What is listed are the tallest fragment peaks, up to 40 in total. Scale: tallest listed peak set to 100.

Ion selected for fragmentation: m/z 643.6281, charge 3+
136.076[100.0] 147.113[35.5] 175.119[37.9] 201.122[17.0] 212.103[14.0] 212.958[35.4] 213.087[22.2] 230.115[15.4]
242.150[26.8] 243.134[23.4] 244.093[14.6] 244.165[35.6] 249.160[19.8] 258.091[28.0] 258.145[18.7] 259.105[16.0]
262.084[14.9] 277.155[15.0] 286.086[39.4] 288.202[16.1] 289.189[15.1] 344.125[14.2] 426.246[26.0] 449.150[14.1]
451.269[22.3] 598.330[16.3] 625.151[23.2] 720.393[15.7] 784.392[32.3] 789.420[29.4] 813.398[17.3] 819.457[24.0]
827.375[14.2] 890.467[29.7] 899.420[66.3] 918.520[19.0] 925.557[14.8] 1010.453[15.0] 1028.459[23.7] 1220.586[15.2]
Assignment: EC[Propionamide]YLESDQTSLYHAAK (0.90)
Mods: propionamide on C2; Calculated monoisotopic mass: 1927.8622 Da; Matched intensity: 34%; Bonds covered: 7 of 15; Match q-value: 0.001; Protein: Vacuolar protein sorting-associated protein 33A (VPS33A, A0A3Q1MEL9); Organism: Bos taurus; Residues the ladder does not order: E1-C2, Y3-E5, S6-Q8, S10-Y12
Ions assigned: 136.076 (Y immonium); 147.113 (y1); 201.122 (y2-17); 286.086 (b2-18); 289.189 (y3); 426.246 (y4); 449.150 (b3-18); 789.420 (y7); 813.398 (y14^2); 890.467 (y8); 1220.586 (y11)
Probable second peptide in the scan: GAIQVVTQGSSLK (2+), giving 242.150 (b3); 720.393 (y7); 819.457 (y8); 918.520 (y9)

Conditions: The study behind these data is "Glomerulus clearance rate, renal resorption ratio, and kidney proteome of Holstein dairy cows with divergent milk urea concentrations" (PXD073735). Organism of origin: Bos taurus. Conditions of this sample: strain: German Holstein; material: kidney cortex and medulla; medium: total mixed ration, 15% crude protein. The digesting enzyme was trypsin. Data acquired on Q Exactive HF.